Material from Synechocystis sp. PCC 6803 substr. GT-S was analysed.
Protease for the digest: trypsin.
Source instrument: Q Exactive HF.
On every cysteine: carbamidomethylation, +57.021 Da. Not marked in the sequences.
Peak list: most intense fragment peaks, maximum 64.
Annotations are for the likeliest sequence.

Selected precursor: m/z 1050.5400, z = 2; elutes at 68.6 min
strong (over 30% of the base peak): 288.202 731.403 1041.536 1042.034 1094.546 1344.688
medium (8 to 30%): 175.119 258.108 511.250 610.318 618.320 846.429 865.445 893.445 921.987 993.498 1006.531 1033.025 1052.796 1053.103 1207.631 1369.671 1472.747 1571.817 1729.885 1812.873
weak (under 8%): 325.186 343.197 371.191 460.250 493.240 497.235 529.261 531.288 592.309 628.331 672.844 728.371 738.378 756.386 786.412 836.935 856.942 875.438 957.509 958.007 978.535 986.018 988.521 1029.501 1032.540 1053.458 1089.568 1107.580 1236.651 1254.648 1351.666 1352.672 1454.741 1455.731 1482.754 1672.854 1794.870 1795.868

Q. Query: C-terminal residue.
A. Arginine, written R.

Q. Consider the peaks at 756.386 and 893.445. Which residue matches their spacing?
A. The separation is 137.059, consistent with histidine (H) at residue mass 137.059.

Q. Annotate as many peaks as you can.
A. 175.119 [y_1 +R] | 288.202 [y_2 +L] | 460.250 [y_4 +GD] | 531.288 [y_5 +A] | 618.320 [y_6 +S] | 731.403 [y_7 +L] | 846.429 [y_8 +D] | 993.498 [y_9 +F] | 1094.546 [y_10 +T] | 1207.631 [y_11 +L] | 1344.688 [y_12 +H] | 672.844 [y_12²⁺] | 1472.747 [y_13 +Q] | 1571.817 [y_14 +V] | 786.412 [y_14²⁺] | 1672.854 [y_15 +T] | 836.935 [y_15²⁺] | 1729.885 [y_16 +G] | 865.445 [y_16²⁺] | 921.987 [y_17²⁺ +I] | 957.509 [y_18²⁺ +A] | 986.018 [y_19²⁺ +G] | 258.108 [b_3 +EGA] | 371.191 [b_4 +I] | 529.261 [b_6 +GT] | 628.331 [b_7 +V] | 756.386 [b_8 +Q] | 893.445 [b_9 +H] | 1006.531 [b_10 +L] | 1107.580 [b_11 +T] | 1254.648 [b_12 +F] | 1369.671 [b_13 +D] | 1482.754 [b_14 +L] | 1812.873 [b_18] | 1454.741 [y_13-H2O] | 1455.731 [y_13-NH3] | 511.250 [b_6-H2O] | 610.318 [b_7-H2O] | 738.378 [b_8-H2O] | 875.438 [b_9-H2O] | 988.521 [b_10-H2O] | 1089.568 [b_11-H2O] | 1351.666 [b_13-H2O] | 1794.870 [b_18-H2O] | 343.197 [a_4] | 978.535 [a_10] | 1041.536 [prec-H2O²⁺] | 1042.034 [prec-NH3²⁺] | 958.007 [y_18²⁺+i] | 1352.672 [b_13-H2O+i] | 1795.868 [b_18-H2O+i]

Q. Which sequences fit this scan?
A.
* EGAIGTVQHLTFDLSAGDLR	confident, 99%

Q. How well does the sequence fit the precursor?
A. Referenced to the computed m/z of 1050.5396, the error is +0.3 ppm.

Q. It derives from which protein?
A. Ferredoxin--NADP reductase (petH, Q55318), residues 149 to 168.

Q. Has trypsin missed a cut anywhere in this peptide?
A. No.

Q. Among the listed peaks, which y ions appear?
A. y1, y2, y4, y5, y6, y7, y8, y9, y10, y11, y12, y13, y14, y15, y16, y17, y18 and y19.